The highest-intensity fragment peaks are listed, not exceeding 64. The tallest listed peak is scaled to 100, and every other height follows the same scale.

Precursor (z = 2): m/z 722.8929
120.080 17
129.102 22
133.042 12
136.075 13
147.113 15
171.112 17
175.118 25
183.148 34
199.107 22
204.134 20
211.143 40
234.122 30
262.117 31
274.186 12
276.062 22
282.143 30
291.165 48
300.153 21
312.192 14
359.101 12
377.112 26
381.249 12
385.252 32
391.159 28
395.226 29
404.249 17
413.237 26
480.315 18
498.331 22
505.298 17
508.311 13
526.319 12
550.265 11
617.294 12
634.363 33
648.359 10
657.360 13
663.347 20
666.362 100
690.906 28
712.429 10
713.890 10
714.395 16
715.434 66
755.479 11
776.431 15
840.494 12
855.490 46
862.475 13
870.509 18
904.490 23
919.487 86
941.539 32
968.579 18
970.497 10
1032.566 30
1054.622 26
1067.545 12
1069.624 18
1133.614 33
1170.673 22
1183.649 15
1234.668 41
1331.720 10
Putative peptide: NFELADEKIPLR
Confidence in the match: near certain, 99%
Competing matches: none
Mods: none
Chemical formula: C65H105N17O20
Theoretical neutral mass: 1443.7722 Da
Error: -0.6 ppm
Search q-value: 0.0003
Precursor neutral mass: 1443.771 Da
Residues whose order the peaks leave open: N1-F2, E7-K8, P10-L11
Fragment matches:
mz,ion
120.080,imm(F)
175.118,y(1)
234.122,a(2)
262.117,b(2)
300.153,LAD internal
385.252,y(3)
391.159,b(3)
498.331,y(4)
657.360,y(11)-NH3++
713.890,p-H2O++
714.395,p-H2O++ isotope
755.479,y(6)
870.509,y(7)
941.539,y(8)
1054.622,y(9)
1183.649,y(10)

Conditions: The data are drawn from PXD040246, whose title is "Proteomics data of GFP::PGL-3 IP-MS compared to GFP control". This sample is of Caenorhabditis elegans origin. Recorded for this sample: material: embryos; treatment: heat stress (26 °C); extract: GFP-Trap immunoprecipitation. The protein sample was treated with trypsin for digestion. The fragmentation method was HCD, and the measurements were made on Orbitrap Exploris 480.